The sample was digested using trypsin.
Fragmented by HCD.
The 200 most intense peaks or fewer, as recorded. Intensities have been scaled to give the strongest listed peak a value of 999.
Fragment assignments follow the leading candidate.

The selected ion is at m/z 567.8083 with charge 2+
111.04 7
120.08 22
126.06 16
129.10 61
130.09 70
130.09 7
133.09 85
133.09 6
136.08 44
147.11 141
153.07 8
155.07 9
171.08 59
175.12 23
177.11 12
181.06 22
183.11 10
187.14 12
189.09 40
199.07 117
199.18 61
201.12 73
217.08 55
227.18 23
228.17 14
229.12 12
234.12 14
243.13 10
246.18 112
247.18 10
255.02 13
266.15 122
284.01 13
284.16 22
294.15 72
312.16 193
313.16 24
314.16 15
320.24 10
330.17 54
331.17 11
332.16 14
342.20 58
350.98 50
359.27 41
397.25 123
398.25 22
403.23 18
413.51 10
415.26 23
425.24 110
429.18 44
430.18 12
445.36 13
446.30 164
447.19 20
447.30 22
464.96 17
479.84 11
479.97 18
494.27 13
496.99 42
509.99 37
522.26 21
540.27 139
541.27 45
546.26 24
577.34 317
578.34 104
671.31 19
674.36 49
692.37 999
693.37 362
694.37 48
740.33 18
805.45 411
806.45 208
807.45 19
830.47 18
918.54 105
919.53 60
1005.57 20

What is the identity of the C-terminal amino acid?
The residue is lysine (K).

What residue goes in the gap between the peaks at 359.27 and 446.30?
Between the peaks lies a gap of 87.03, matching serine (S), for which the residue mass is 87.03.

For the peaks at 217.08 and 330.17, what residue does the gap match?
The peaks are 113.09 apart, matching leucine or isoleucine (L/I) with residue mass 113.08.

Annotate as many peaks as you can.
129.10  y1-18
130.09  y1-17
147.11  y1
183.11  internal SL-18
189.09  a2
199.07  b2-18
199.18  internal LL-28
201.12  internal SL
217.08  b2
227.18  internal LL
228.17  y2-18
229.12  internal LD
246.18  y2
312.16  b3-18
313.16  b3-18 13C
330.17  b3
331.17  b3 13C
342.20  internal LLD
359.27  y3
403.23  y7(2+)
425.24  b4-18
446.30  y4
447.19  internal LDMS
447.30  y4 13C
540.27  b5-18
541.27  b5-18 13C
577.34  y5
578.34  y5 13C
671.31  b6-18
674.36  y6-18
692.37  y6
693.37  y6 13C
694.37  y6 13C2
805.45  y7
806.45  y7 13C
918.54  y8
919.53  y8 13C
1005.57  y9

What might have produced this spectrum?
{"Q(+0.98)SLLDMSLVK": "99%"}

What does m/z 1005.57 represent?
Ion y9 is the peak at m/z 1005.57: the last 9 residues (SLLDMSLVK), charge 1+.

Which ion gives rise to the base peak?
The ion observed at m/z 692.37 is y6. It represents the last 6 residues (DMSLVK), charge 1+.

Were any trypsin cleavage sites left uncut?
Count: 0.

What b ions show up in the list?
b2 and b3.